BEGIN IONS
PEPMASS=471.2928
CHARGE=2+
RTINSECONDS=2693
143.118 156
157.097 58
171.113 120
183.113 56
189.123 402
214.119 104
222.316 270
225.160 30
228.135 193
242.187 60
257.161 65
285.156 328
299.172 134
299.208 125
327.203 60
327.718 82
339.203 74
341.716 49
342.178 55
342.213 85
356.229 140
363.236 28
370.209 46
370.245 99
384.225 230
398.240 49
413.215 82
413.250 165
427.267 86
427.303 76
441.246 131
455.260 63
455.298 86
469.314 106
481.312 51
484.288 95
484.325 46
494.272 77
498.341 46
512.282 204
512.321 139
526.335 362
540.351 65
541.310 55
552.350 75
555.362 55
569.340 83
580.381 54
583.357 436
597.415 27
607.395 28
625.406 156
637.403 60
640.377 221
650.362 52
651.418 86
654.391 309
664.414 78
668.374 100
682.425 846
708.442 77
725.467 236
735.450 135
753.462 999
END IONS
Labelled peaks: y2 +VA = 189.123 | b2 +LK = 242.187 | b3 +G = 299.208 | b4 +G = 356.229 | b5 +V = 455.298 | b6 +A = 526.335 | b7 +V = 625.406 | b8 +G = 682.425 | b8++ = 341.716 | b9 +A = 753.462 | y2-H2O = 171.113 | y4-H2O = 299.172 | b2-NH3 = 225.160 | b4-NH3 = 339.203 | b7-H2O = 607.395 | b8-H2O = 664.414 | b9-H2O = 735.450 | a5 = 427.303 | a6 = 498.341 | a9 = 725.467 | int(GGV) = 214.119 | int(GVA) = 228.135 | int(GGVA) = 285.156 | int(GVAV) = 327.203 | int(KGGV) = 342.213
Rank 1: LKGGVAVGAVA
Reliability: 99%
Next best: none close
Mass error: +0.5 ppm; Bond coverage: 8 of 10; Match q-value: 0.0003; Protein match: Sedoheptulose-1,7-bisphosphatase, chloroplastic (KK1_020103, A0A151U993); Precursor neutral mass: 940.571 Da; Residues the ladder does not order: L1-K2, V10-A11

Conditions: Taxon: Cajanus cajan. Digestion: trypsin. Tandem mass spectra were obtained on Q Exactive HF.